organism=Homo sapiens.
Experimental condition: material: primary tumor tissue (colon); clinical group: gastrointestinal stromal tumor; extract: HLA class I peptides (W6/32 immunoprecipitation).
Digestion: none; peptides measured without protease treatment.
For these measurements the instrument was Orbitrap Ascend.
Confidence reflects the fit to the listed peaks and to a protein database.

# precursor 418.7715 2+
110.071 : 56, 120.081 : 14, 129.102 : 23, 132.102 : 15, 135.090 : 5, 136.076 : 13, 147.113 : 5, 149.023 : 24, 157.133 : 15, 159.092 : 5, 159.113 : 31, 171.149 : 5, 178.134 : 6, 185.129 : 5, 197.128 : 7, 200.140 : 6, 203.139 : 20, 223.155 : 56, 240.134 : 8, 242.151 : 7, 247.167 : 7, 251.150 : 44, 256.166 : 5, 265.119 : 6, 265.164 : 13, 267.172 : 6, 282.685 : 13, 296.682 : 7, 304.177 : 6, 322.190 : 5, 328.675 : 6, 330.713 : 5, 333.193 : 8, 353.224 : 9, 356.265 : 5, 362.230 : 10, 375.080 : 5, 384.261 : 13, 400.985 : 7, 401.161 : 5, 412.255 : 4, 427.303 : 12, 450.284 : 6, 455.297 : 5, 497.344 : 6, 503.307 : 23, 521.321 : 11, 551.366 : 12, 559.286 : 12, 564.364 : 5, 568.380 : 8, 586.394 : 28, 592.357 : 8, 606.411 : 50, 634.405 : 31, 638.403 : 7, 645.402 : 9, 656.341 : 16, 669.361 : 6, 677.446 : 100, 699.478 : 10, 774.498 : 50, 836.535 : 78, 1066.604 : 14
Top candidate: HIAKALAL
Confidence in the match: 99%
Formula: C39H69N11O9
Monoisotopic mass: 835.5280 Da
Intensity explained: 46%
Cleavages seen: 7 of 7
Order taken from the database: none
What each peak is:
  132.102 y1 +L
  203.139 y2 +A
  586.394 y6
  699.478 y7 +I
  251.150 b2 +HI
  322.190 b3 +A
  450.284 b4 +K
  521.321 b5 +A
  634.405 b6 +L
  353.224 b7++ +A
  185.129 y2-H2O
  304.177 b3-H2O
  503.307 b5-H2O
  223.155 a2
  606.411 a6
  836.535 prec
  256.166 internal-ALA
  384.261 internal-IAKA
  110.071 imm. H